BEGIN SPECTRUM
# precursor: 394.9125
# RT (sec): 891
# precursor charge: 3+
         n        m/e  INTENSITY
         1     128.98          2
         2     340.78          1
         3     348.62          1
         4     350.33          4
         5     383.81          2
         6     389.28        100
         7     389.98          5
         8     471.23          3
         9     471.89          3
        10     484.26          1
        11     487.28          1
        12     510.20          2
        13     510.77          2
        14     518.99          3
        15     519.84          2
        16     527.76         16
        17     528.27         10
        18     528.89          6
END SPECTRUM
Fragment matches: 389.28 y3 +LEK; 518.99 b9^2
Peptide: RPNVITLLEK, good, 85%; alternatively anything else, speculative, 15%
Modified residues: none
Matched intensity: 62%
Cleavages seen: 2 of 9
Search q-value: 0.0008
Source protein: Zinc finger protein 667 (ZNF667, Q5HYK9)
Protein positions: 59-68
Protein's organism: Homo sapiens
Residues the ladder does not order: R1-L7, L8-E9

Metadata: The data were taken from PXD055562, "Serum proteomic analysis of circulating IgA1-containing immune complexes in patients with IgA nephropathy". Biological source: Homo sapiens. The sample: material: blood serum; extract: polymeric IgA1 fraction. The proteins had been digested by trypsin. MS instrument: LTQ Orbitrap Velos. Fragments were measured at unit resolution, so match them within 0.5 m/z.